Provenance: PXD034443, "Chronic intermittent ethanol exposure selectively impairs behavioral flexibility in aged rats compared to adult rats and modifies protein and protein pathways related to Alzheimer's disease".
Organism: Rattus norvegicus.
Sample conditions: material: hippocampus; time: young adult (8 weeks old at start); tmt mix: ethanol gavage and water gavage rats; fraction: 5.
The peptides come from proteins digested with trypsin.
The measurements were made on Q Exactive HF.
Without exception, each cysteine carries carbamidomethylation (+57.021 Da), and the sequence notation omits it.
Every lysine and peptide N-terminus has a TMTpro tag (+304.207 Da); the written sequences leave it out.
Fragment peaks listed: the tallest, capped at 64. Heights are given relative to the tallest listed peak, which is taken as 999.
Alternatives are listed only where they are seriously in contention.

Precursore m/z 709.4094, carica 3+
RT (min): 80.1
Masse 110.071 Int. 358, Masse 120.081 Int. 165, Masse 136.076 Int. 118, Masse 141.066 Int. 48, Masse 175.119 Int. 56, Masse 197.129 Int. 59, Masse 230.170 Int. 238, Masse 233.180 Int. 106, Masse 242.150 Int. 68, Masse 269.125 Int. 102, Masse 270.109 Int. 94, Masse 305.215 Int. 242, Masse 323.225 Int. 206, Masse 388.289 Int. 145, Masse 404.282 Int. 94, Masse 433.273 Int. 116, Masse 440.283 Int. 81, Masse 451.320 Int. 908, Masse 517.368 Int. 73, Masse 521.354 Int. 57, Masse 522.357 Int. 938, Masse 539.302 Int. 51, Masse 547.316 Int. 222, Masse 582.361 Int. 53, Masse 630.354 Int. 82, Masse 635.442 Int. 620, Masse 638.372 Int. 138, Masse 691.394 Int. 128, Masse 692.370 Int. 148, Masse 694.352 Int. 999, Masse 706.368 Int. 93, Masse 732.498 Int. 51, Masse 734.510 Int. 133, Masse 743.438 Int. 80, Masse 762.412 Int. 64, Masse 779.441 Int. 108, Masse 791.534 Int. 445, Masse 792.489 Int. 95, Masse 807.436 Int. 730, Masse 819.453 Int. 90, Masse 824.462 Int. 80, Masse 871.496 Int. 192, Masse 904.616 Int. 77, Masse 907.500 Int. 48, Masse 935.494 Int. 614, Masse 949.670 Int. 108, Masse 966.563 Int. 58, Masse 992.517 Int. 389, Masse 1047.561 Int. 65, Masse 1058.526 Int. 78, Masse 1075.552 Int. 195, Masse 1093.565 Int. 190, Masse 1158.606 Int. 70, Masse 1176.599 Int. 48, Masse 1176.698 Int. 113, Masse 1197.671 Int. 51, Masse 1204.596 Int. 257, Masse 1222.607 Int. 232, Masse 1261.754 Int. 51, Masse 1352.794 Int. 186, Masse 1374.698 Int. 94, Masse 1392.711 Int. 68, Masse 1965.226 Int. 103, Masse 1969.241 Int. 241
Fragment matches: 451.320 is y1 | 522.357 is y2 | 635.442 is y3 | 734.510 is y4 | 791.534 is y5 | 904.616 is y6 | 433.273 is b1 | 547.316 is b2 | 694.352 is b3 | 807.436 is b4 | 935.494 is b5 | 992.517 is b6 | 1093.565 is b7 | 1222.607 is b8 | 1392.711 is b10 | 630.354 is b3-CH4SO | 743.438 is b4-CH4SO | 871.496 is b5-CH4SO | 1075.552 is b7-H2O | 1158.606 is b8-CH4SO | 1204.596 is b8-H2O | 1374.698 is b10-H2O | 779.441 is a4 | 907.500 is a5 | 242.150 is int(LQ) | 305.215 is whole tag
Peptide: QNM[Oxidation]LQGTEIGVLAK (prob. 0.99)
Theoretical neutral mass: 2125.2062 Da
Mass error: +0.1 ppm
Intensity explained: 66%
Backbone bonds with an ion: 13 of 13
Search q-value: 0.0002
Protein: GTP:AMP phosphotransferase AK3, mitochondrial (Ak3, A0A8I6G902)
Location: 44-57
Organism: Rattus norvegicus
Precursor neutral mass: 2125.206 Da